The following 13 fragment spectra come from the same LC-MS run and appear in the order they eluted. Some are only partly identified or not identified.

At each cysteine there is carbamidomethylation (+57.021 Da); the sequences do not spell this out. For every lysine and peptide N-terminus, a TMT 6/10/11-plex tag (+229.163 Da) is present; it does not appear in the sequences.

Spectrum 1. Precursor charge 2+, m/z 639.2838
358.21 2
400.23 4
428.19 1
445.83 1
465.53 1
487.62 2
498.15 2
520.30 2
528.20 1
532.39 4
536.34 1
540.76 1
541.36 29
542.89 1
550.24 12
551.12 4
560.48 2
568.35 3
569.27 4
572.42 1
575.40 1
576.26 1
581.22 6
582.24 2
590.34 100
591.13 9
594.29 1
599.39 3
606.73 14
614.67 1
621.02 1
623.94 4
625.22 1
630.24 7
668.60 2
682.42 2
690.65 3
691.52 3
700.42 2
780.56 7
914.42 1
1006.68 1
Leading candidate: TS(ph)PGQRS(ph)R (prob. 0.65); alternatively T(ph)SPGQRS(ph)R (prob. 0.15); alternatively T(ph)S(ph)PGQRSR (prob. 0.10)
The site of the modification is ambiguous.
Source protein: Serine/arginine repetitive matrix protein 2 (Srrm2, Q8BTI8) | Location: 1487-1494 | Organism: Mus musculus | Measured neutral mass: 1276.553 Da
Identified fragments (first sequence):
590.34,p-H3PO4^2
630.24,p-H2O^2

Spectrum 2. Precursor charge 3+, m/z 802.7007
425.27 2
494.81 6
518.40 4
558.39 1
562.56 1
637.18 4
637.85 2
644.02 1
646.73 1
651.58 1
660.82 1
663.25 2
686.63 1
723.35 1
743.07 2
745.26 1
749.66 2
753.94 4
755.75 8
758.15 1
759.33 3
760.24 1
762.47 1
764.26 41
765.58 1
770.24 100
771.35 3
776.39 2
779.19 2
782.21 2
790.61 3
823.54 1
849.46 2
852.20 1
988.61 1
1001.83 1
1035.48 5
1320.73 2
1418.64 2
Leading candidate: REEQTDTS(ph)DGESVTHHIR (prob. 0.50); alternatively REEQTDT(ph)SDGESVTHHIR (prob. 0.40)
The site of the modification is ambiguous.
Source protein: Guanine nucleotide-binding protein-like 1 (Gnl1, P36916) | Location: 44-61 | Organism: Mus musculus | Measured neutral mass: 2405.080 Da
Identified fragments (first sequence):
425.27,y3
494.81,b6^2
518.40,y9^2
637.18,b9-H3PO4^2
770.24,p-H3PO4^3
779.19,b11^2
849.46,y7
1035.48,y9
1418.64,y12

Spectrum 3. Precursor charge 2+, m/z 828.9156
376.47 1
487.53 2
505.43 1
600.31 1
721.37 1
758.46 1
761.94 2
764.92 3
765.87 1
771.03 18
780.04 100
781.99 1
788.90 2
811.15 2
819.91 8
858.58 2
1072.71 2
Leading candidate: TSS(ph)LTHSEEK (prob. 0.40); alternatively TS(ph)SLTHSEEK (prob. 0.30); alternatively T(ph)SSLTHSEEK (prob. 0.25)
The site of the modification is ambiguous.
Source protein: Ran-binding protein 3 (Ranbp3, Q9CT10) | Location: 56-65 | Organism: Mus musculus | Measured neutral mass: 1655.817 Da
Identified fragments (first sequence):
505.43,y2
780.04,p-H3PO4^2
819.91,p-H2O^2

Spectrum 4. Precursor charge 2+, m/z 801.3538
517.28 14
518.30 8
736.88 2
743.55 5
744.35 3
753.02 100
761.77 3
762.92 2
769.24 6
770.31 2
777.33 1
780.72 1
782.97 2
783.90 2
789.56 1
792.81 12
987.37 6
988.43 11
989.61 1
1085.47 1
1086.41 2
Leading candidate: DGDSGSLGS(ph)PSASR (prob. 0.20); alternatively DGDSGSLGSPSAS(ph)R (prob. 0.15); alternatively DGDSGSLGSPS(ph)ASR (prob. 0.15); alternatively DGDSGS(ph)LGSPSASR (prob. 0.05); alternatively another sequence or form (prob. 0.45)
The site of the modification is ambiguous.
Measured neutral mass: 1600.693 Da
Identified fragments (first sequence):
517.28,b3 or y5

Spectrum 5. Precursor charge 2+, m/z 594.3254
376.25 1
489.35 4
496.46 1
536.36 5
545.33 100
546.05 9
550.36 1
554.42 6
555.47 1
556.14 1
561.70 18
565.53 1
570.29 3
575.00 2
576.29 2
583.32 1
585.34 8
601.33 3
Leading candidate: GS(ph)TGSLK (prob. 0.60); alternatively GST(ph)GSLK (prob. 0.35)
The site of the modification is ambiguous.
Source protein: Calmodulin-regulated spectrin-associated protein 3 (Camsap3, Q80VC9) | Location: 372-378 | Organism: Mus musculus | Measured neutral mass: 1186.636 Da
Identified fragments (first sequence):
489.35,y2
545.33,p-H3PO4^2
585.34,p-H2O^2
601.33,b5-H3PO4

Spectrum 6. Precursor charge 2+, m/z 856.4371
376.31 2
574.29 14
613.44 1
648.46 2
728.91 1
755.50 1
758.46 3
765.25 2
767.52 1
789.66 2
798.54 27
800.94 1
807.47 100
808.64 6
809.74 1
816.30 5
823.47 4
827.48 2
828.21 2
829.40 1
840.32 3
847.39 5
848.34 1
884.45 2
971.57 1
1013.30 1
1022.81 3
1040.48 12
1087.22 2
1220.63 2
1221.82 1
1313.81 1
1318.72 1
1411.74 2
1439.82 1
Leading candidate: APSQAAESS(ph)PTK (prob. 0.95)
Calculated monoisotopic mass: 1710.8595 Da | Precursor error: +0.1 ppm | Share of listed intensity explained: 64% | Backbone bonds with an ion: 6 of 11 | Source protein: RalBP1-associated Eps domain-containing protein 2 (Reps2, Q80XA6) | Location: 529-540 | Organism: Mus musculus | Measured neutral mass: 1710.860 Da
Identified fragments:
376.31,y1
574.29,y3
755.50,b6
807.47,p-H3PO4^2
847.39,p-H2O^2
884.45,b7
971.57,b8
1040.48,b9-H3PO4
1313.81,y11-H3PO4
1411.74,y11

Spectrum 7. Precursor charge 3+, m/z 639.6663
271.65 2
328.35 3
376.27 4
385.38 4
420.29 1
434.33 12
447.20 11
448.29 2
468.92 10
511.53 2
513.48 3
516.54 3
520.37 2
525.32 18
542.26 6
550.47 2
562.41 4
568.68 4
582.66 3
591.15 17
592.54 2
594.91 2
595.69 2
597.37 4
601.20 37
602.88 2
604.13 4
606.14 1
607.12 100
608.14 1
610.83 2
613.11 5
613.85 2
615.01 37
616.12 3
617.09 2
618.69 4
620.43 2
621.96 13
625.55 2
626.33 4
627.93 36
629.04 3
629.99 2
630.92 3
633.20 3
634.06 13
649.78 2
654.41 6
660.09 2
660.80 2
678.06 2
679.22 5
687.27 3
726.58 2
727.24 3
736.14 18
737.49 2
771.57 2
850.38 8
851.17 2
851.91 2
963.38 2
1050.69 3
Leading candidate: RSS(ph)LNSINSSDAK (prob. 0.55); alternatively RS(ph)SLNSINSSDAK (prob. 0.45)
The site of the modification is ambiguous.
Source protein: Dual specificity calcium/calmodulin-dependent 3',5'-cyclic nucleotide phosphodiesterase 1C (Pde1c, Q64338) | Location: 467-479 | Organism: Mus musculus | Measured neutral mass: 1915.977 Da
Identified fragments (first sequence):
328.35,b4-H3PO4^2
376.27,y1
385.38,b5-H3PO4^2
434.33,b5^2
447.20,y2
448.29,y2 iso1
468.92,b6-H2O^2
525.32,b7-H2O^2
562.41,y3
591.15,b8^2
607.12,p-H3PO4^3
736.14,b11^2 or y5
771.57,b12^2
850.38,y6
963.38,y7

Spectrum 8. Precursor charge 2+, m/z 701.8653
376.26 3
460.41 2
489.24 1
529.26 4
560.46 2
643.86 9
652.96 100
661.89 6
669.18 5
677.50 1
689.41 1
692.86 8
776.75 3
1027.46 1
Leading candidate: TES(ph)SEALK (prob. 0.85); alternatively TESS(ph)EALK (prob. 0.05); alternatively T(ph)ESSEALK (prob. 0.05)
The site of the modification is ambiguous.
Calculated monoisotopic mass: 1401.7158 Da | Precursor error: +0.2 ppm | Share of listed intensity explained: 81% | Backbone bonds with an ion: 2 of 7 | Source protein: Microtubule-associated protein 1A (Map1a, Q9QYR6) | Location: 382-389 | Organism: Mus musculus | Measured neutral mass: 1401.716 Da
Identified fragments (first sequence):
376.26,y1
529.26,b3-H3PO4
560.46,y3
652.96,p-H3PO4^2
692.86,p-H2O^2
1027.46,b7

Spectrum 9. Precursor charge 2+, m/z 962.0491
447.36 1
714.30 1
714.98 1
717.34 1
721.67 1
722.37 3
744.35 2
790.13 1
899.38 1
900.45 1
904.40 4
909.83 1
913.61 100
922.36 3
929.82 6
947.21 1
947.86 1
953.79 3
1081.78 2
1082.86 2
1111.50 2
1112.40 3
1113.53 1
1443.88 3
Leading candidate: SPAEAKS(ph)PAAVK (prob. 0.30); alternatively S(ph)PAEAKSPAAVK (prob. 0.30); alternatively another sequence or form (prob. 0.40)
The site of the modification is ambiguous.
Measured neutral mass: 1922.084 Da
Identified fragments (first sequence): none made

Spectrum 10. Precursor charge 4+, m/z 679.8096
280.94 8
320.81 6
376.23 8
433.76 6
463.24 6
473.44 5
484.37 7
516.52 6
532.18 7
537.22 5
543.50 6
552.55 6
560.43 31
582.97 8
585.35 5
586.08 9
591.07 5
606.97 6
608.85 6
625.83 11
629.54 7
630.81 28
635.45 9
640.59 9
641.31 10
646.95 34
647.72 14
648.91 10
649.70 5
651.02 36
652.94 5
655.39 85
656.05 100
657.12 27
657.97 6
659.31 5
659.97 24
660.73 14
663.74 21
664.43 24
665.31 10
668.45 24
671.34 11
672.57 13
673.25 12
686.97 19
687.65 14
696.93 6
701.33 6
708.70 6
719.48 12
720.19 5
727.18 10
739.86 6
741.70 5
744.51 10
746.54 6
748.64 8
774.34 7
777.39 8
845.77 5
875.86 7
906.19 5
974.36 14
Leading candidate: LEAVSHTSDMHCGYGDS(ph)PSK (prob. 0.85); alternatively LEAVSHTSDMHCGY(ph)GDSPSK (prob. 0.10)
The site of the modification is ambiguous.
Calculated monoisotopic mass: 2715.2076 Da | Precursor error: +0.6 ppm | Share of listed intensity explained: 30% | Backbone bonds with an ion: 8 of 19 | Source protein: Adenylyl cyclase-associated protein 1 (Cap1, P40124) | Location: 18-37 | Organism: Mus musculus | Measured neutral mass: 2715.209 Da
Identified fragments (first sequence):
280.94,y3^2
376.23,y1
433.76,b6^2
463.24,y2
560.43,y3
625.83,b15^3
629.54,y4-H3PO4
651.02,b10^2
655.39,p-H3PO4^4
659.97,y10-H3PO4^2 or y16-H3PO4^3
708.70,y10^2
727.18,y4
744.51,y5-H3PO4
774.34,y11^2

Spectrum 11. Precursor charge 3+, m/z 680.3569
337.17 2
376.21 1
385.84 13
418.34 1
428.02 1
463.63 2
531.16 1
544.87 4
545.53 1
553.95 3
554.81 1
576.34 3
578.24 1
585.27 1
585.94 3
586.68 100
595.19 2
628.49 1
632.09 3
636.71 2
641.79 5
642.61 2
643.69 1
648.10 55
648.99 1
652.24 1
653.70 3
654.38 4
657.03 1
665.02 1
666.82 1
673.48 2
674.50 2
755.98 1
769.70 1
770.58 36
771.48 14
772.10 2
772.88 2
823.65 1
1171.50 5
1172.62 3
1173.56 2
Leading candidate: RPNPCAYT(ph)PPSLK (prob. 0.98)
Calculated monoisotopic mass: 2038.0477 Da | Precursor error: +0.6 ppm | Share of listed intensity explained: 78% | Backbone bonds with an ion: 2 of 12 | Source protein: Protein phosphatase 1 regulatory subunit 1B (Ppp1r1b, Q60829) | Location: 68-80 | Organism: Mus musculus | Measured neutral mass: 2038.049 Da
Identified fragments:
385.84,y5^2
576.34,y3
586.68,b8-H3PO4^2
648.10,p-H3PO4^3
770.58,y5
771.48,y5 iso1
1171.50,b8-H3PO4
1172.62,b8-H3PO4 iso1

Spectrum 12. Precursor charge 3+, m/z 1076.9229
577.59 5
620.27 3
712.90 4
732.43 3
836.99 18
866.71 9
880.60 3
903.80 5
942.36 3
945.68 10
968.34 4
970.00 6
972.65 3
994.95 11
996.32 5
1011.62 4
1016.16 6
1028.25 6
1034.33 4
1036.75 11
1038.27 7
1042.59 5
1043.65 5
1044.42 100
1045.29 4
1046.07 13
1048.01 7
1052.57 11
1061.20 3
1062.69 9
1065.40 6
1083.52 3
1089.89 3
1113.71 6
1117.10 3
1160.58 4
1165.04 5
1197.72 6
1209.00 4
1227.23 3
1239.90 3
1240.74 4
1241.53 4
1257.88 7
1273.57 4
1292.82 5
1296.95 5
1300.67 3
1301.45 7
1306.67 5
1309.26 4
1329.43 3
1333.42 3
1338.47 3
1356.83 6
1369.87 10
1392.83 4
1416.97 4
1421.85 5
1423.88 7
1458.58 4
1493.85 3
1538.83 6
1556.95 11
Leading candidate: NLTSS(ph)SLNDISDKPEKDQLK (prob. 0.35); alternatively NLTSSS(ph)LNDISDKPEKDQLK (prob. 0.20); alternatively NLTS(ph)SSLNDISDKPEKDQLK (prob. 0.20); alternatively NLT(ph)SSSLNDISDKPEKDQLK (prob. 0.15); alternatively another sequence or form (prob. 0.10)
The site of the modification is ambiguous.
Source protein: Electrogenic sodium bicarbonate cotransporter 1 (Slc4a4, O88343) | Location: 252-271 | Organism: Mus musculus | Measured neutral mass: 3227.747 Da
Identified fragments (first sequence):
732.43,y4
836.99,y8^2
994.95,y11^2
1044.42,p-H3PO4^3
1052.57,y12^2
1241.53,b9
1257.88,b17-H3PO4^2
1292.82,y16^2
1306.67,b17^2
1556.95,b12

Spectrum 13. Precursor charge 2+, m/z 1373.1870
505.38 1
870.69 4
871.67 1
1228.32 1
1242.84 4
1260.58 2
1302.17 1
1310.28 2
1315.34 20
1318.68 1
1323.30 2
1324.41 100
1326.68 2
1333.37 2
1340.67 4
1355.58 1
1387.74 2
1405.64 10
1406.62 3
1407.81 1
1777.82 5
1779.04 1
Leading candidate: TIKS(ph)PCDSGYSYETIEK (prob. 0.80); alternatively T(ph)IKSPCDSGYSYETIEK (prob. 0.05)
The site of the modification is ambiguous.
Source protein: Microtubule-associated protein 1B (Map1b, P14873) | Location: 1908-1924 | Organism: Mus musculus | Measured neutral mass: 2744.359 Da
Identified fragments (first sequence):
505.38,y2
870.69,b4-H3PO4
871.67,b4-H3PO4 iso1
1242.84,b7-H3PO4
1318.68,y9
1324.41,p-H3PO4^2
1340.67,b7
1387.74,y10-H2O
1405.64,y10
1406.62,y10 iso1
1777.82,y13

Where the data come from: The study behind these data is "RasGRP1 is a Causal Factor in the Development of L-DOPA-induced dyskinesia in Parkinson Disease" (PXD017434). organism=Mus musculus. Sample details: material: striatum; treatment: L-DOPA; extract: phosphopeptide enrichment (Fe-NTA). Digestion enzyme: trypsin. The instrument was Orbitrap Fusion, and the fragmentation method was CID. MS2 resolution: low (0.5 m/z tolerance).